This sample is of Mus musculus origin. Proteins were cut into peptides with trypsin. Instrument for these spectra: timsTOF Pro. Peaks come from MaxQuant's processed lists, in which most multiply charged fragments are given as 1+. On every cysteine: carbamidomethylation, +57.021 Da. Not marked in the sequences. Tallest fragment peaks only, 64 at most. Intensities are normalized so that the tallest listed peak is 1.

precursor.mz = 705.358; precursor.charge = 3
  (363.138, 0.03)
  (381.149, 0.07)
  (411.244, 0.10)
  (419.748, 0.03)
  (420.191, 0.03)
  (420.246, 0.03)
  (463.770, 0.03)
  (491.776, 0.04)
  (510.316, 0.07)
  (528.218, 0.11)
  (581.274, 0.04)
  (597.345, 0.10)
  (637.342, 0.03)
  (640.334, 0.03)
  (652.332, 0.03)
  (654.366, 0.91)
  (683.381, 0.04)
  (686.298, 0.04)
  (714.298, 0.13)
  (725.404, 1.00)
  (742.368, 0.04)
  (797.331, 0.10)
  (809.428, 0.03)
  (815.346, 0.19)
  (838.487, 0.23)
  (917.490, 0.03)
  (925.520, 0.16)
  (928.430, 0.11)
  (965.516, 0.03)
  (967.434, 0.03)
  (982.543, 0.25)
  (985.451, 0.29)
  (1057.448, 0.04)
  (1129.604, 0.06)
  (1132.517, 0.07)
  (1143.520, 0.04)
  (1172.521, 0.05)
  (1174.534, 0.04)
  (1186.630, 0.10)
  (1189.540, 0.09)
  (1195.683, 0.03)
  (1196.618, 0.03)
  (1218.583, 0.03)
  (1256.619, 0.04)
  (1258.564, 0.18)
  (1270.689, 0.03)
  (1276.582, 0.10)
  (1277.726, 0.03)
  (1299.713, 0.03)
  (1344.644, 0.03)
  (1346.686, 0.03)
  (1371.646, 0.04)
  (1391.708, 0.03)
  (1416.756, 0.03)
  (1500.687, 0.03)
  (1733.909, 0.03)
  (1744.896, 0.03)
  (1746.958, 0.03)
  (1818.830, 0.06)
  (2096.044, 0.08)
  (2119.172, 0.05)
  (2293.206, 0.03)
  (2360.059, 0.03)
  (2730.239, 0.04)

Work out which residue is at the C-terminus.
Arginine (R).

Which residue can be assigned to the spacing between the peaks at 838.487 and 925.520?
The residue mass of serine (S) is 87.032, which matches the gap of 87.033.

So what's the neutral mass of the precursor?
2113.052 Da, calculated as (m/z − 1.00728) × 3.

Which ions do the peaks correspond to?
mz,ion
363.138,b3-H2O
381.149,b3
411.244,y3
419.748,y8^2
420.246,y8^2 13C
491.776,y10^2
510.316,y4
528.218,b4
597.345,y5
637.342,y6-NH3
654.366,y6
714.298,b5
725.404,y7
797.331,b6-H2O
815.346,b6
838.487,y8
925.520,y9
928.430,b7
965.516,y10-NH3
967.434,b8-H2O
982.543,y10
985.451,b8
1129.604,y11
1132.517,b9
1172.521,b10-NH3
1186.630,y12
1189.540,b10
1258.564,b11-H2O
1276.582,b11
1299.713,y13
1371.646,b12-H2O
1500.687,b14-NH3
1733.909,y16

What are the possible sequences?
1. NEHFWTLGFGSLAGSVHVR: 99%

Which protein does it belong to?
Zinc transporter 6 (Slc30a6, Q8BJM5), residues 284 to 302.

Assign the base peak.
m/z 725.404 represents y7, namely the last 7 residues (AGSVHVR), charge 1+.

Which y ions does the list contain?
y3, y4, y5, y6, y7, y8, y9, y10, y11, y12, y13 and y16.

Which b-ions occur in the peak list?
b3, b4, b5, b6, b7, b8, b9, b10 and b11.